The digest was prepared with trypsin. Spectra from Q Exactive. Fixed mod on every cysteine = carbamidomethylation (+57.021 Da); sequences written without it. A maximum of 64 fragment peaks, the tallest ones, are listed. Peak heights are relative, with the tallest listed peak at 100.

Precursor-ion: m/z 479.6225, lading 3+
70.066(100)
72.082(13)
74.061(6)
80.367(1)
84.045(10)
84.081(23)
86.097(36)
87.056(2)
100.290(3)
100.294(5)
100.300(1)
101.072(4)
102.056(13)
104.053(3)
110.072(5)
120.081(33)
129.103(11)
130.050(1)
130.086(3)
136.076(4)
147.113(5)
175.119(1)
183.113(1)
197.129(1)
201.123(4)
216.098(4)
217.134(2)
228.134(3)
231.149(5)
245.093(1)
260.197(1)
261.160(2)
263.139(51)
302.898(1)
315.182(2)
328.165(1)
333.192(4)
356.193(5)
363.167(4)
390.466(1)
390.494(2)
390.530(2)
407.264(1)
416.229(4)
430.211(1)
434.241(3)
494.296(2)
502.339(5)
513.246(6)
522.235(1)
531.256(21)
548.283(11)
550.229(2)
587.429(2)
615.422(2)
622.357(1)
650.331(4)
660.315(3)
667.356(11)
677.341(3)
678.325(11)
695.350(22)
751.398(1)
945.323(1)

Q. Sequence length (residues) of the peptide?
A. Length: 12 residues.

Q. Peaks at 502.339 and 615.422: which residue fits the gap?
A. The gap amounts to 113.083; the matching residue is leucine or isoleucine (L/I) at residue mass 113.084.

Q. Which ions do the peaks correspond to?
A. 147.11 is y1+ | 74.06 is y1++ | 260.20 is y2+ | 407.26 is y3+ | 494.30 is y4+ | 622.36 is y5+ | 751.40 is y6+ | 502.34 is b4+ | 615.42 is b5+ | 129.10 is y1-H2O+ | 130.09 is y1-NH3+ | 587.43 is a5+ | 84.05 is imm(E-H2O) | 84.08 is imm(K-NH3) | 86.10 is imm(L/I) | 101.07 is imm(Q) | 102.06 is imm(E) | 120.08 is imm(F)

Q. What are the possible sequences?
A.
* KLLFLAEQSFIK (almost certain, 99%)

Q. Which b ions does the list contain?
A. b4 and b5.

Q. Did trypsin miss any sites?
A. Yes: after K1 (1 in all).

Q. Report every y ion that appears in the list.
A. y1, y2, y3, y4, y5 and y6.